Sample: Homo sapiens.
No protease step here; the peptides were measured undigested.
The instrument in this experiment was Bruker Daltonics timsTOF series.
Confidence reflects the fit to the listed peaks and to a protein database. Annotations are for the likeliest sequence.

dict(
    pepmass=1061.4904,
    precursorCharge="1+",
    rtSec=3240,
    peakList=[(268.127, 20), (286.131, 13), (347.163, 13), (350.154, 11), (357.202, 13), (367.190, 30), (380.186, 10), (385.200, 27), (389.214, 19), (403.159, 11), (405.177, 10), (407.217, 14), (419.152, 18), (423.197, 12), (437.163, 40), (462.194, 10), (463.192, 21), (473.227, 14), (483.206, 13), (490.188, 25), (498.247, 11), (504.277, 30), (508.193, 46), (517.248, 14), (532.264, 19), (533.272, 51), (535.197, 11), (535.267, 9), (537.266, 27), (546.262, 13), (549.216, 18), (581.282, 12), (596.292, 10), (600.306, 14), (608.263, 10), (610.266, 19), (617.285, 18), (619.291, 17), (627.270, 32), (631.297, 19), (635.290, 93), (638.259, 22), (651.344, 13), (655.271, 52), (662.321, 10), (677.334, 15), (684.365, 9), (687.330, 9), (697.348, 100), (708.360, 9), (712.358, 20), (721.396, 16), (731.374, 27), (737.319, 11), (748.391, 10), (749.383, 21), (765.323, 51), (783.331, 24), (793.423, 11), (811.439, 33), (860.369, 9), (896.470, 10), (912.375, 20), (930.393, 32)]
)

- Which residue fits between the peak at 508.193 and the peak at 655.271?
  The match is phenylalanine (F): gap 147.078, residue mass 147.068.

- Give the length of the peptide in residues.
  Its length is 9 residues.

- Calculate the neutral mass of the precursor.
  That works out to 1060.483 Da: (m/z − 1.00728) × 1.

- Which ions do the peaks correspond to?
  407.217 is y3 +QFL | 437.163 is b4 | 508.193 is b5 +A | 655.271 is b6 +F | 783.331 is b7 +Q | 930.393 is b8 +F | 389.214 is y3-H2O | 537.266 is y4-NH3 | 419.152 is b4-H2O | 490.188 is b5-H2O | 765.323 is b7-H2O | 912.375 is b8-H2O | 627.270 is a6 | 347.163 is int AFQ | 405.177 is int ADAF | 423.197 is int FQF | 462.194 is int DAFQ

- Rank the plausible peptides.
  SYADAFQFL [0.99]

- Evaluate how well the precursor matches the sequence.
  By calculation the m/z is 1061.4938, which means an error of -3.2 ppm.

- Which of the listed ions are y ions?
  y3.